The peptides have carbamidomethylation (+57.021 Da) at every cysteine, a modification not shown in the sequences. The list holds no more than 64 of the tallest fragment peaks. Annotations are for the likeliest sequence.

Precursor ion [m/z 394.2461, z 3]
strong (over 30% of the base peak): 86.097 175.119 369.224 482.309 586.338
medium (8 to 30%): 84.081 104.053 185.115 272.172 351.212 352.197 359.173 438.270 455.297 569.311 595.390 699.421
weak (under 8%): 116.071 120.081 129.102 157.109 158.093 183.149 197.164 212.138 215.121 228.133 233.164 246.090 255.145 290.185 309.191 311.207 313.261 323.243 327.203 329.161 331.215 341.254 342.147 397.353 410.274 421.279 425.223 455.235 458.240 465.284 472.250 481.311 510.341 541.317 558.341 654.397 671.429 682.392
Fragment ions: [(175.119, "y1 +R"), (272.172, "y2 +P"), (369.224, "y3 +P"), (185.115, "y3^2"), (482.309, "y4 +L"), (595.390, "y5 +L"), (341.254, "b3 +KVL"), (455.297, "b4 +N"), (586.338, "b5 +M"), (699.421, "b6 +L"), (157.109, "y1-H2O"), (158.093, "y1-NH3"), (255.145, "y2-NH3"), (351.212, "y3-H2O"), (352.197, "y3-NH3"), (465.284, "y4-NH3"), (323.243, "b3-H2O"), (438.270, "b4-NH3"), (569.311, "b5-NH3"), (682.392, "b6-NH3"), (313.261, "a3"), (558.341, "a5"), (671.429, "a6"), (228.133, "internal LN"), (246.090, "internal NM"), (327.203, "internal VLN"), (359.173, "internal LNM"), (421.279, "internal LLPP"), (458.240, "internal VLNM"), (84.081, "imm. K-NH3"), (86.097, "imm. L/I"), (104.053, "imm. M")]
Suggested sequence: KVLNMLLPPR
Confidence: confident
Also possible: -
Theoretical neutral mass: 1179.7162 Da | Explained intensity: 90% | Bond coverage: 7 of 9 | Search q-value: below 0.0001 | Precursor neutral mass: 1179.716 Da | Residues whose order the peaks leave open: K1-L3

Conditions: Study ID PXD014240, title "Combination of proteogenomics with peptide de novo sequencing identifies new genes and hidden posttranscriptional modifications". Sample origin: Sordaria macrospora. Experimental condition: strain: R19027 (wild type); genotype: wild type; genome: PRJNA391581; material: mycelium; time: 7 days; medium: BMM liquid medium; method: trypsin digestion, pH 8. The peptides come from proteins digested with trypsin.